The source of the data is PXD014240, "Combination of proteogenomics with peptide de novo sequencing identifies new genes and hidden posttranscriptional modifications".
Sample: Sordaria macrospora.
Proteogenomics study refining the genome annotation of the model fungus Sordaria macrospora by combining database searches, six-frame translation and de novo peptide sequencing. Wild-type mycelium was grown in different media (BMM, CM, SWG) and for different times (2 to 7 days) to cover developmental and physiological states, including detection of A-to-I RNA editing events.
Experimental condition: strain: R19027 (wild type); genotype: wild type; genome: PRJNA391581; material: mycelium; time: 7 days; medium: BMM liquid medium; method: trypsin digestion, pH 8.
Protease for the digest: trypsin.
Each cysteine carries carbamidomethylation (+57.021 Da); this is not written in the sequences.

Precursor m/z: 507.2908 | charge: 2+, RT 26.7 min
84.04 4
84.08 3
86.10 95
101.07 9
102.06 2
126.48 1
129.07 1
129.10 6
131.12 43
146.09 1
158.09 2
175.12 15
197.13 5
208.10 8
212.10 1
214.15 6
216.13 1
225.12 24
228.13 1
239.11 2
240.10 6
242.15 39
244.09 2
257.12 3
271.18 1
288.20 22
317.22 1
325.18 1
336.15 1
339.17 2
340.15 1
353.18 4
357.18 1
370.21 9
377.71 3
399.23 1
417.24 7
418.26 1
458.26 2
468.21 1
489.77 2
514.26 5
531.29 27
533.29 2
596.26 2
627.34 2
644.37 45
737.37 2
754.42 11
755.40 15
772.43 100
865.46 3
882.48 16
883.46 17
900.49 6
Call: LQQLNELR - almost certain
PTMs: none | Precursor mass error: +0.5 ppm | Explained intensity: 84% | Backbone bonds with an ion: 7 of 7 | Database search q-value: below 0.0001 | Protein's organism: Sordaria macrospora | Neutral mass: 1012.567 Da | Order not shown by the fragments: none
Marked peaks:
imm. E-H2O 84.04
imm. L/I 86.10
imm. Q 101.07
imm. E 102.06
y1-NH3 158.09
y1 175.12
a2 214.15
b2-NH3 225.12
internal LN 228.13
b2 242.15
internal NE 244.09
internal QQ 257.12
y2-NH3 271.18
y2 288.20
internal LNE-H2O 339.17
b3-NH3 353.18
internal LNE 357.18
b3 370.21
y6-H2O^2+ 377.71
y3-H2O 399.23
y3 417.24
y4-NH3 514.26
y4 531.29
y5-NH3 627.34
y5 644.37
y6-H2O 754.42
y6-NH3 755.40
y6 772.43
y7-H2O 882.48
y7-NH3 883.46
y7 900.49
Likely also present: SKEILGDDEDTKGI, charge 3, m/z 507.25; its peaks: b2 216.13, y3 317.22, y4 418.26, b4 458.26, y5 533.29